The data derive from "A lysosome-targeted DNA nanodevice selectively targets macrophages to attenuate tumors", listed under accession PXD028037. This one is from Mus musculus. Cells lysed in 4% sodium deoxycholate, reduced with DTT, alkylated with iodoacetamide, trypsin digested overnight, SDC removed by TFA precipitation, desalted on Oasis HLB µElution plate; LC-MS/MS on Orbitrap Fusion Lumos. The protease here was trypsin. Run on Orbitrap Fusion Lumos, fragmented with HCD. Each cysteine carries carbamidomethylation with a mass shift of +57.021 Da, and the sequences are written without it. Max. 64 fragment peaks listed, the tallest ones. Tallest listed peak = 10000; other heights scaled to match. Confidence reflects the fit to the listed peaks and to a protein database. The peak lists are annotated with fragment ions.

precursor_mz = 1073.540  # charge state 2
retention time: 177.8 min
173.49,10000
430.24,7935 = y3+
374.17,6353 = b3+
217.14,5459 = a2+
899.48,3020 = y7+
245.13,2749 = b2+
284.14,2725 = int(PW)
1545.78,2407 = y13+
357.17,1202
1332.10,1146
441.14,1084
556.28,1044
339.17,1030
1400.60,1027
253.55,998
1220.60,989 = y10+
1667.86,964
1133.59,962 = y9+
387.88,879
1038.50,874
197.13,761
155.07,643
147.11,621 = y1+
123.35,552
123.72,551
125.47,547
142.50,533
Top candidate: MIEINPDLSSFPQMIPWK
Assignment confidence: 90%
PTMs: none; Calculated mass: 2145.0639 Da; Matched intensity: 58%; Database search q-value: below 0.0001